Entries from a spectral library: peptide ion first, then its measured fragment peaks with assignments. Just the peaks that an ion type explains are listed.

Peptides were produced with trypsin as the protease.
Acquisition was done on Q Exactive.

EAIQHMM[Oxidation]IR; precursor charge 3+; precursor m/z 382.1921
158.093/0.20 "y1-NH3"
173.093/0.18 "a2"
175.119/0.72 "y1"
183.077/0.26 "b2-H2O"
288.204/0.36 "y2"
320.174/0.34 "y5-CH4SO++"
352.174/0.46 "y5++"
371.241/0.52 "y3-CH4SO"
407.692/0.83 "y6-NH3++"
435.240/0.32 "y3"
502.282/1.00 "y4-CH4SO"
566.280/0.71 "y4"
639.342/0.48 "y5-CH4SO"
703.339/0.32 "y5"
767.399/0.11 "y6-CH4SO"
Est. probability: 90%
Alternatives: EAIQHM[Oxidation]MIR 10%

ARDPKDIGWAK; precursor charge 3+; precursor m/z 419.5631
159.092/0.10 "imm(W)"
200.140/0.03 "y2-H2O"
201.124/0.06 "y2-NH3"
211.120/0.19 "b2-NH3"
213.087/0.03 "internal DP"
218.150/0.10 "y2"
226.155/0.09 "internal PK"
228.147/0.11 "b2"
244.108/0.04 "internal GW"
286.141/0.02 "internal DIG"
325.162/0.02 "b3-H2O"
326.145/0.03 "b3-NH3"
341.183/0.06 "internal DPK"
343.173/1.00 "b3"
404.228/0.03 "y3"
444.224/0.03 "y4-NH3"
457.759/0.10 "y8++"
461.252/0.11 "y4"
472.218/0.02 "internal DIGW"
574.336/0.10 "y5"
671.351/0.03 "y6-H2O"
689.362/0.23 "y6"
817.458/0.12 "y7"
Est. probability: 99%